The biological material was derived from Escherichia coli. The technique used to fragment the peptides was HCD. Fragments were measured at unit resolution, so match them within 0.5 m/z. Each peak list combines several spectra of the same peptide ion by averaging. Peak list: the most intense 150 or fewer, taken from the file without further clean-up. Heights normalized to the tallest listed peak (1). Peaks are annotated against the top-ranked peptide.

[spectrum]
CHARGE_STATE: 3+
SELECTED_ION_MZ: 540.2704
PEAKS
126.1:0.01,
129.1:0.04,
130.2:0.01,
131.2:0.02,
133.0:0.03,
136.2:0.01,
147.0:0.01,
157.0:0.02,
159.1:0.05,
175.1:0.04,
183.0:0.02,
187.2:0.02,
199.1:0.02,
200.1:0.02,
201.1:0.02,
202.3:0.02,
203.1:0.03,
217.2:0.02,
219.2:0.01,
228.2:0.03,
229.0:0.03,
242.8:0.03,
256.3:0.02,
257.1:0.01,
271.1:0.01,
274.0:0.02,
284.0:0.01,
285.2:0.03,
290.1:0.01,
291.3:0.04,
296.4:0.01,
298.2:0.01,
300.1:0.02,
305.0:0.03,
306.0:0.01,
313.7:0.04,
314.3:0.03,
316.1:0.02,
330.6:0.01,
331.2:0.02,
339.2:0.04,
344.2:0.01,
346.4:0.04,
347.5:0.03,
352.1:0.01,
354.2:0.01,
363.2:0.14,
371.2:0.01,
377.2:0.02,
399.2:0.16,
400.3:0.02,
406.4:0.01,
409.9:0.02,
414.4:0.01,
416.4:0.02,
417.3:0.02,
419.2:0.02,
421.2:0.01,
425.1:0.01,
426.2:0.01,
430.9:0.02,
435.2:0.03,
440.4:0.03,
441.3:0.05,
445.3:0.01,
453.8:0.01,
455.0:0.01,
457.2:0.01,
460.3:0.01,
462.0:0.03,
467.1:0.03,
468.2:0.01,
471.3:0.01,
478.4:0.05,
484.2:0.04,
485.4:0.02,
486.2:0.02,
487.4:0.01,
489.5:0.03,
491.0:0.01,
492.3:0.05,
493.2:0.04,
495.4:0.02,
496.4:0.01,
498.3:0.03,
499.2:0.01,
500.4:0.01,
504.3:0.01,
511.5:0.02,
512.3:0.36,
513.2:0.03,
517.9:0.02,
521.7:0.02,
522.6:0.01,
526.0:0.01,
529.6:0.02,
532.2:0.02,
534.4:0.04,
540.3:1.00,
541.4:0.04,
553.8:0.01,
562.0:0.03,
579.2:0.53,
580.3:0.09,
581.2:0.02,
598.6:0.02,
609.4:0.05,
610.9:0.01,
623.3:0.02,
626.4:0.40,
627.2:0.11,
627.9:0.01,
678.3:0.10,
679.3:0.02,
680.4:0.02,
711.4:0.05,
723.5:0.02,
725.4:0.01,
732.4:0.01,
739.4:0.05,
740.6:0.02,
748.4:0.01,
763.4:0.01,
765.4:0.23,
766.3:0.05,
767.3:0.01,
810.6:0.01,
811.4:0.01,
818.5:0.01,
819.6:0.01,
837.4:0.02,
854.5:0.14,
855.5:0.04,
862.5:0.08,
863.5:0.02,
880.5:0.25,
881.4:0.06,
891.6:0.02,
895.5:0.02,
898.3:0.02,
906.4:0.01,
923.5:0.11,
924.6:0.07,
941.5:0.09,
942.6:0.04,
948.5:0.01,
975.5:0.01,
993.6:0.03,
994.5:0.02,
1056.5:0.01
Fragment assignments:
y5: 579.2
b5: 626.4
b4: 512.3
y8: 880.5
y7: 765.4
b3: 399.2
y3: 363.2
b7: 854.5
b8-18: 923.5
b5+i: 627.2
y6: 678.3
y5+i: 580.3
b8: 941.5
b8-18+i: 924.6
y8+i: 881.4
y4: 492.3
y7+i: 766.3
b6: 739.4
b5-17: 609.4
a6: 711.4
a4: 484.2
b7+i: 855.5
a1: 129.1
b8+i: 942.6
b4+i: 513.2
b2: 285.2
b3+i: 400.3
y6+i: 679.3
Proposed peptides: {"RQNLNIDSVSEMRG": "99%"}
PTMs: none; Theoretical neutral mass: 1617.7893 Da; Explained intensity: 49%; Source protein: NADH-quinone oxidoreductase subunit K (nuoK, P0AFE4); Species: Escherichia coli; Residues the ladder does not order: R1-Q2, M12-G14